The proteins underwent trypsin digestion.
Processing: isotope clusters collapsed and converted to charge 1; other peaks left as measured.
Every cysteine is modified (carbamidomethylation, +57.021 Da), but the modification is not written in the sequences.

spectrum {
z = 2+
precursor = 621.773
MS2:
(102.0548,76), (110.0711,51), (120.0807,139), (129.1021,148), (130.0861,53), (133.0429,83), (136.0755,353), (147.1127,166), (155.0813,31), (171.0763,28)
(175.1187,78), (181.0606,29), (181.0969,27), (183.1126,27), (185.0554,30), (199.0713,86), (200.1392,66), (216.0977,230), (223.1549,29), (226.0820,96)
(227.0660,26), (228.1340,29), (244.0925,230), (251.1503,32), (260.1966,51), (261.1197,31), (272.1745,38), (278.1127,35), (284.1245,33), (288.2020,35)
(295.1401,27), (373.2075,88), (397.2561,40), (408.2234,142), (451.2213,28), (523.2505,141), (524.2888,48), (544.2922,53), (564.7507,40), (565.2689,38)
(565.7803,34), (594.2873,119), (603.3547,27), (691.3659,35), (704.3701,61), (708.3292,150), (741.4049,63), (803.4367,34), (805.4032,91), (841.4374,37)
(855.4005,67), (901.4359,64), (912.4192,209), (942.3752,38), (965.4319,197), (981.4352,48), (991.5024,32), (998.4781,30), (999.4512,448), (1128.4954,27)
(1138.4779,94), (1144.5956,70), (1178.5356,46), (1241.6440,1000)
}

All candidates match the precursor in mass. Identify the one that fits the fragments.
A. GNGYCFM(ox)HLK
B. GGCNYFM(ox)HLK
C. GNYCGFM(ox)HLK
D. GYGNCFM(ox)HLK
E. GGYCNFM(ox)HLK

Answer E: GGYCNFM(ox)HLK. Matched b and y ion counts: 5 for A, 7 for B, 5 for C, 7 for D and 10 for E.

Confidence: 99%
Annotation:
110.0711,H immonium
120.0807,F immonium
129.1021,y1-H2O
130.0861,y1-NH3
133.0429,C(cam) immonium
136.0755,Y immonium
147.1127,y1
260.1966,y2
278.1127,b3
397.2561,y3
544.2922,y4
564.7507,y8^2+
691.3659,y5
741.4049,y6-CH4SO
805.4032,y6
901.4359,y7-CH4SO
965.4319,y7
1128.4954,y8